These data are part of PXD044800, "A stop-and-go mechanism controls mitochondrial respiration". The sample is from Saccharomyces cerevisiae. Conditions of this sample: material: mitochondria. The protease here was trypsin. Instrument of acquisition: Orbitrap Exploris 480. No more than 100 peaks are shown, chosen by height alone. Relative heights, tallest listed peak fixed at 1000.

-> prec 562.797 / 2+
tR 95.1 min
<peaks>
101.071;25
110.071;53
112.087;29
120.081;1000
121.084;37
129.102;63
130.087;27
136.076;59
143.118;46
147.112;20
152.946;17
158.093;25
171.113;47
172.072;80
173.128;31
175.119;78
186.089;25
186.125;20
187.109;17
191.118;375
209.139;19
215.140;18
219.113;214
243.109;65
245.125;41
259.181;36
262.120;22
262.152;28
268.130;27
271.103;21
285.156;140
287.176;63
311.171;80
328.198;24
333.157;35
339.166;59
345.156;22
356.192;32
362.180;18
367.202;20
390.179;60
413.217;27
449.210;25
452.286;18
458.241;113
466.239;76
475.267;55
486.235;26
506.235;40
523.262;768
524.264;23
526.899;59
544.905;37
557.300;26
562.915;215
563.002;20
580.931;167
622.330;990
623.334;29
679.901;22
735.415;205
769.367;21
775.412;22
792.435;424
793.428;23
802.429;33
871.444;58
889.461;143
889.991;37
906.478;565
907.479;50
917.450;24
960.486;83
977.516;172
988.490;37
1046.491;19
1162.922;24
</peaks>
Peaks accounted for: 175.119 y(1) +R, 262.152 y(2) +S, 466.239 y(4) +GF, 523.262 y(5) +G, 622.330 y(6) +V, 735.415 y(7) +L, 792.435 y(8) +G, 906.478 y(9) +N, 977.516 y(10) +A, 219.113 b(2) +FA, 333.157 b(3) +N, 390.179 b(4) +G, 158.093 y(1)-NH3, 245.125 y(2)-NH3, 449.210 y(4)-NH3, 506.235 y(5)-NH3, 775.412 y(8)-NH3, 889.461 y(9)-NH3, 960.486 y(10)-NH3, 486.235 b(5)-NH3, 191.118 a(2), 362.180 a(4), 143.118 internal GL-CO, 171.113 internal GL, 172.072 internal NG, 186.089 internal AN, 243.109 internal ANG, 262.120 internal GGF, 285.156 internal NGL, 356.192 internal ANGL, 112.087 immonium R-NH3, 120.081 immonium F, 121.084 immonium F M+1, 524.264 y(5) M+1, 623.334 y(6) M+1, 907.479 y(9) M+1
Sequence: FANGLVGGFSR (confidence 99%)
Modifications: none
Monoisotopic mass: 1123.5774 Da
Species: Saccharomyces cerevisiae
Order taken from the database: G8-F9